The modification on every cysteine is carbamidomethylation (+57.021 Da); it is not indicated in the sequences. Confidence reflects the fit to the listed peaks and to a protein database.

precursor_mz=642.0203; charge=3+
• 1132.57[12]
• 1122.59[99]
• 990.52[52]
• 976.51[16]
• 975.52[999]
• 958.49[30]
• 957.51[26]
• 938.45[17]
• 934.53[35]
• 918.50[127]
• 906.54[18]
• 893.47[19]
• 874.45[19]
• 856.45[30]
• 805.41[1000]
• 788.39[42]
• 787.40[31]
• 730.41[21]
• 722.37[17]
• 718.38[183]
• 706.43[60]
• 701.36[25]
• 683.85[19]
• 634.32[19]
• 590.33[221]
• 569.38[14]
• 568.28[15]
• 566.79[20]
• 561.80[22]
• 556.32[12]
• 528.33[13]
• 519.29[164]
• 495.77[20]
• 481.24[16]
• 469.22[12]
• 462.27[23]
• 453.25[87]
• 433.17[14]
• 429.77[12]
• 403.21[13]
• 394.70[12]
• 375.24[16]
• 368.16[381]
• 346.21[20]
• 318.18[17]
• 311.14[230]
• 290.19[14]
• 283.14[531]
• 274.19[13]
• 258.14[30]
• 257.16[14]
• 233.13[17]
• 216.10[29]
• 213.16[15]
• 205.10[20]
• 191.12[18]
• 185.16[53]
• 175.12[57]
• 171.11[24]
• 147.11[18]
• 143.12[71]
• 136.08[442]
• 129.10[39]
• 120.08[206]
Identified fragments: 147.11 y1, 346.21 y3, 730.41 y7, 893.47 y8, 990.52 y9, 495.77 y9^2, 856.45 y15^2, 213.16 b2, 569.38 b5, 706.43 b6, 934.53 b8, 683.85 b12^2, 129.10 y1-18, 257.16 y2-18, 258.14 y2-17, 185.16 a2, 906.54 a8, 136.08 immonium Y
Proposed peptide: VISIRHPMPYGDLVAQK
Match confidence: 0.90
Chemical formula: C87H142N24O23S
Intensity explained: 16%
Backbone bonds with an ion: 9 of 16
Protein's organism: Fervidobacterium pennivorans
Residues the ladder does not order: V1-I2, S3-R5, P7-M8, G11-D12, L13-V14, A15-Q16

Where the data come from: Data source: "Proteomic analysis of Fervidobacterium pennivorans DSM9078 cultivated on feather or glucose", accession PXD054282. Species of origin: Fervidobacterium pennivorans DSM 9078. The study asks which enzymes the thermophilic anaerobe Fervidobacterium pennivorans DSM 9078 uses to degrade chicken feather keratin. Cells were grown with feather or glucose as the sole carbon source, and both the cellular proteome and the exoproteome were analysed by label-free shotgun proteomics. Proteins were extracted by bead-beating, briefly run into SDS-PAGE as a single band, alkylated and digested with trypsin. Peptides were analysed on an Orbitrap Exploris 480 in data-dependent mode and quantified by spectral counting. Protein cleavage by trypsin. The measurements were made on Orbitrap Exploris 480.